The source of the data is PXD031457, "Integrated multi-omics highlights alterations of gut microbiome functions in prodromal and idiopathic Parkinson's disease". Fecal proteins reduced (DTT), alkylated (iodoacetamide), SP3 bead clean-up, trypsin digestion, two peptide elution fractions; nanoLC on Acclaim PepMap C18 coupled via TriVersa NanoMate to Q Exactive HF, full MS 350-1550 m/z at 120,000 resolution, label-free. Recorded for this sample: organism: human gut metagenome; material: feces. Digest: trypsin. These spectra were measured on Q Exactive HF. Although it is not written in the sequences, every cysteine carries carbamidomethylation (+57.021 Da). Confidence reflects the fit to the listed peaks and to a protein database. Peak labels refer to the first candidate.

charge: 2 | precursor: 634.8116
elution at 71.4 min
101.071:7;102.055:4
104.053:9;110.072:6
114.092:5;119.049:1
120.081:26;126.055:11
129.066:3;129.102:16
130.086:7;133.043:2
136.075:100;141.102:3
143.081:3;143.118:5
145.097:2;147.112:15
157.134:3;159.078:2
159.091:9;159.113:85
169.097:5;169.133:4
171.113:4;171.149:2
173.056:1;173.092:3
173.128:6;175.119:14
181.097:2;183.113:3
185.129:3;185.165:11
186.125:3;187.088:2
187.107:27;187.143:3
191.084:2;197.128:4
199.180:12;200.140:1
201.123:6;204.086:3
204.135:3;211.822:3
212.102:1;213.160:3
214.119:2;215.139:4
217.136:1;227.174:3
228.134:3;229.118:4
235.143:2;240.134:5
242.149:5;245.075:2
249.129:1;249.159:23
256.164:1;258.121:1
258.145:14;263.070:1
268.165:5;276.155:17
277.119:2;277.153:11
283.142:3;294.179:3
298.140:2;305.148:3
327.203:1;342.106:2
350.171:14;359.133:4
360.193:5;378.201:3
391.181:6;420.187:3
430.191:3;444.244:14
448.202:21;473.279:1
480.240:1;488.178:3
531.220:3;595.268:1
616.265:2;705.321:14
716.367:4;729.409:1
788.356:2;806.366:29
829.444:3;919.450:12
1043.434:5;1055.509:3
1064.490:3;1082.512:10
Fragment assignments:
| m/z | ion |
|---|---|
| 147.112 | y1 |
| 276.155 | y2 |
| 391.181 | y3 |
| 448.202 | y4 |
| 705.321 | y6 |
| 806.366 | y7 |
| 919.450 | y8 |
| 1082.512 | y9 |
| 187.107 | b2 |
| 350.171 | b3 |
| 129.102 | y1-H2O |
| 130.086 | y1-NH3 |
| 258.145 | y2-H2O |
| 430.191 | y4-H2O |
| 616.265 | y5-H2O |
| 788.356 | y7-H2O |
| 169.097 | b2-H2O |
| 159.113 | a2 |
| 145.097 | internal TA-CO |
| 173.056 | internal GD |
| 173.092 | internal TA |
| 187.143 | internal LT-CO |
| 197.128 | internal LT-H2O |
| 215.139 | internal LT |
| 245.075 | internal DE |
| 249.159 | internal YL-CO |
| 258.121 | internal AW |
| 277.153 | internal YL |
| 359.133 | internal WGD |
| 360.193 | internal YLT-H2O |
| 378.201 | internal YLT |
| 488.178 | internal WGDE |
| 102.055 | immonium E |
| 136.075 | immonium Y |
| 159.091 | immonium W |
Peptide matches:
1. SVYLTAWGDEK (confidence 0.99)
Modified residues: none; Mass error: +0.1 ppm; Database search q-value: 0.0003; Residues whose order the peaks leave open: S1-V2, A6-W7